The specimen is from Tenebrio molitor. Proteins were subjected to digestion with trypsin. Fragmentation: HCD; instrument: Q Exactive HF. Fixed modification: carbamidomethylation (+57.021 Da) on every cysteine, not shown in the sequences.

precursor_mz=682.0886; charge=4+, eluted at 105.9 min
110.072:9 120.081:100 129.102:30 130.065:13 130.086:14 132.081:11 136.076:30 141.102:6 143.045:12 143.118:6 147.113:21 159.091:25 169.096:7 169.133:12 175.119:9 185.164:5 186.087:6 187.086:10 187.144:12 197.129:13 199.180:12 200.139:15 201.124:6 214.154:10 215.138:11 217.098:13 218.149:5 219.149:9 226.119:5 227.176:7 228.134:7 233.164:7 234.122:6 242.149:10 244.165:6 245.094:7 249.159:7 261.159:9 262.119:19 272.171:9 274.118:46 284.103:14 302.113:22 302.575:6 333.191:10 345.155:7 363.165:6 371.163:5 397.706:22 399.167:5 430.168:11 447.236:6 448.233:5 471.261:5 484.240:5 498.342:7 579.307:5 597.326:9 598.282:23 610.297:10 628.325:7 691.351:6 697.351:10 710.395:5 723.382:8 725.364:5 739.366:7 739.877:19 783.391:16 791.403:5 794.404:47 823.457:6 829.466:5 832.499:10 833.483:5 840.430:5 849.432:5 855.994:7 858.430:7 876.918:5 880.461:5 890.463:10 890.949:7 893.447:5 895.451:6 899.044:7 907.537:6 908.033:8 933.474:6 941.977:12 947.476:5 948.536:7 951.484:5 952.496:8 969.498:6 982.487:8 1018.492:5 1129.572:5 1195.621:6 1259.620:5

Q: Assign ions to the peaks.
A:
- immonium H, 110.07
- immonium F, 120.08
- y1-H2O, 129.10
- y1-NH3, 130.09
- immonium Y, 136.08
- y1, 147.11
- immonium W, 159.09
- internal-PV-CO, 169.13
- internal-PV, 197.13
- internal-QL-CO, 214.15
- internal-LF-CO, 233.16
- internal-QL, 242.15
- internal-LF, 261.16
- a2, 274.12
- b2-H2O, 284.10
- b2, 302.11
- y7++, 397.71
- b3, 430.17
- y8++, 448.23
- y5, 598.28
- y6, 697.35
- b12-H2O++, 725.36
- y7, 794.40
- y15++, 876.92
- y8, 895.45
- y9, 982.49

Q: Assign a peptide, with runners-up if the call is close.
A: DWQLFVLAHNKDEFSTPVSNSYK (prob. 0.99)

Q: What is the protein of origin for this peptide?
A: Lysosome-associated membrane glycoprotein 5 (GEV33_012754, A0A8J6L713), residues 305 to 327.

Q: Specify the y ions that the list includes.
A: y1, y5, y6, y7, y8, y9 and y15.